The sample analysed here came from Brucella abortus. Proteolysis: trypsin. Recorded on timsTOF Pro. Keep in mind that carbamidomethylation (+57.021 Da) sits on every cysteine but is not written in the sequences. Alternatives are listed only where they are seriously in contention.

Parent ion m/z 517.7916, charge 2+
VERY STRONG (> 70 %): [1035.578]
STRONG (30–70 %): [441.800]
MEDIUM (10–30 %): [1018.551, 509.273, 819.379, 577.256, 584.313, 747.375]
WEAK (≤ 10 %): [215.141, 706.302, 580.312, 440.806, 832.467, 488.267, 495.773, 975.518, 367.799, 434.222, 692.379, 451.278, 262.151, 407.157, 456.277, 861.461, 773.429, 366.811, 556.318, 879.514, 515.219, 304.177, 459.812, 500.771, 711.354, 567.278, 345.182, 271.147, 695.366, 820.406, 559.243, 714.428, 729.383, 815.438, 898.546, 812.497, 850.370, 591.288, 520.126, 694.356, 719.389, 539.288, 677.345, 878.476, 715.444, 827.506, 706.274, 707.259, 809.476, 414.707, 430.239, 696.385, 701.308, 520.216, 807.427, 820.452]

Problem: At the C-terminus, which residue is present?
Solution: R (arginine).

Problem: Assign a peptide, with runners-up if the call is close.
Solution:
1. RALNEYLR, high, 99%

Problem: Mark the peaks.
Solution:
precursor-NH3^2	509.273
a5	556.318
b5-NH3	567.278
y4	580.312
b5	584.313
y5	694.356
b6	747.375
y6	807.427
y7-NH3	861.461
y7	878.476

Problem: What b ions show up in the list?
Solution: b5 and b6.

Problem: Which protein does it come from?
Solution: D-lactate dehydrogenase (cytochrome) (BruAb1_1405, Q57C99), residues 128 to 135.

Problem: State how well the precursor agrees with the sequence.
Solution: Calculated m/z: 517.7907; error: +1.7 ppm.

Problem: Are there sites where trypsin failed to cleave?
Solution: After R1; 1 in total.